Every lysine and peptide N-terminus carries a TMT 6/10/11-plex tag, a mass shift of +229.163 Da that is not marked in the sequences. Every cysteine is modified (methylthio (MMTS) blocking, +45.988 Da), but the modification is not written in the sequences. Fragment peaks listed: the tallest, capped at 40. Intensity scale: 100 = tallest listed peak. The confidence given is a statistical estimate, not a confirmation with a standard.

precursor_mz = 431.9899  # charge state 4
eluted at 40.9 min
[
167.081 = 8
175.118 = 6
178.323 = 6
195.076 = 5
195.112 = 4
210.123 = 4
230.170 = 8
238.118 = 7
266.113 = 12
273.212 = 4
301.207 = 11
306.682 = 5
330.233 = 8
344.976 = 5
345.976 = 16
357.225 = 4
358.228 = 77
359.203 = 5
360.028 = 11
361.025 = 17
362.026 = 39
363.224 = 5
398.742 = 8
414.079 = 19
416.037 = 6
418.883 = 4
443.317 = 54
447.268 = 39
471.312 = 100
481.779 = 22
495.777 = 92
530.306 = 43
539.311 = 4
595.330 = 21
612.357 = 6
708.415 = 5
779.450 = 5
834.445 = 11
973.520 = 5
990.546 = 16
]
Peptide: AGLPPS(ph)PALPRPSR
Probability: 0.99
Elemental formula: C71[13C]4H127N21[15N]O22P
Calculated monoisotopic mass: 1723.9337 Da
Precursor mass error: -1.9 ppm
Intensity explained: 61%
Bonds covered: 9 of 13
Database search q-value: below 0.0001
Protein: Synaptopodin (Synpo, Q8CC35)
Residues: 849-862
Neutral mass: 1723.930 Da
Stretches of unproven order: P4-S6, P10-R11, P12-S13
Fragment assignments: 471.312 [b3], 358.228 [b2], 443.317 [a3], 530.306 [y10-H3PO4++], 447.268 [y8++], 481.779 [y9-H3PO4++], 595.330 [y5-NH3], 301.207 [b1], 230.170 [intact tag], 330.233 [a2], 398.742 [y7++], 612.357 [y5], 175.118 [y1], 363.224 [y6++], 306.682 [y5++], 359.203 [y3], 708.415 [y6-NH3], 779.450 [y7-NH3], 195.112 [int. PP], 418.883 [y11+++], 273.212 [a1]

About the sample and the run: The sample under study is from Mus musculus. Experimental condition: strain: C57BL/6J; material: quadriceps muscle; extract: TiO2 phosphopeptide enrichment (acetyl-lysine flow-through); sex: female; mixed groups: young, aged, aged + Corylin, pooled reference. Digestion of the proteins employed trypsin. Which instrument? Orbitrap Fusion Lumos.